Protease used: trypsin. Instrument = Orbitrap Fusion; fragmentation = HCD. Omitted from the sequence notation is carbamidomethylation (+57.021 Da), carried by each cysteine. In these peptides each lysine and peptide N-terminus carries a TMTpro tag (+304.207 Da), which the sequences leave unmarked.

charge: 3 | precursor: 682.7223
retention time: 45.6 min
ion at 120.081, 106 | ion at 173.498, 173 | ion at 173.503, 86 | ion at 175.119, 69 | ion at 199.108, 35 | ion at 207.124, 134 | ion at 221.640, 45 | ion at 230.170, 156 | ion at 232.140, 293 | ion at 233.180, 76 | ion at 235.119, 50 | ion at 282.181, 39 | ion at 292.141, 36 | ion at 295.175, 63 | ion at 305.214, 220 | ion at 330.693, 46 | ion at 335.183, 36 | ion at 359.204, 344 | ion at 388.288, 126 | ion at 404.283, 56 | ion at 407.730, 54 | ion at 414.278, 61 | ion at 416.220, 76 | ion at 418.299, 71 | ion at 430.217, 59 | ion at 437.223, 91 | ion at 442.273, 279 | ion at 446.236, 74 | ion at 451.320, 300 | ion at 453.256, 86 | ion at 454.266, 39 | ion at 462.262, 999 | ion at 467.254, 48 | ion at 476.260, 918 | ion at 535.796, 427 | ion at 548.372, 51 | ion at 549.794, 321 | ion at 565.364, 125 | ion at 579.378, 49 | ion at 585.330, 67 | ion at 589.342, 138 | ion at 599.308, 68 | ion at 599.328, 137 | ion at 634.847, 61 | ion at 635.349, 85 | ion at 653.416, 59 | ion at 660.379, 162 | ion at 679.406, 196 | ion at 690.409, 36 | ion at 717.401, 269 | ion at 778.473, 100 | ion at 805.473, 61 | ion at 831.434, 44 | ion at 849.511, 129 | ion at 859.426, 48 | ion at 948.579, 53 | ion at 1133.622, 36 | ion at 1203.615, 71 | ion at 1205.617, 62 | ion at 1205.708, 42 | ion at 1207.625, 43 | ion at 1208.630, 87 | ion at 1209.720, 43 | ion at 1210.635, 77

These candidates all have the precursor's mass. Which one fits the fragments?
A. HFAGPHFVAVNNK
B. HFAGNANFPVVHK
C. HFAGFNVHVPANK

Choice A (HFAGPHFVAVNNK). Matching b and y ions: 19 for A, 11 for B and 10 for C.

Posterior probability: 99%
Peak assignments: 451.320 (y1); 565.364 (y2); 679.406 (y3); 778.473 (y4); 849.511 (y5); 948.579 (y6); 442.273 (b1); 221.640 (b1(2+)); 589.342 (b2); 295.175 (b2(2+)); 660.379 (b3); 330.693 (b3(2+)); 717.401 (b4); 359.204 (b4(2+)); 407.730 (b5(2+)); 476.260 (b6(2+)); 549.794 (b7(2+)); 599.328 (b8(2+)); 634.847 (b9(2+)); 467.254 (b6-18(2+)); 414.278 (a1); 207.124 (internal-PH-28); 235.119 (internal-PH); 292.141 (internal-GPH); 120.081 (imm. F); 305.214 (whole tag); 635.349 (b9(2+) isotope)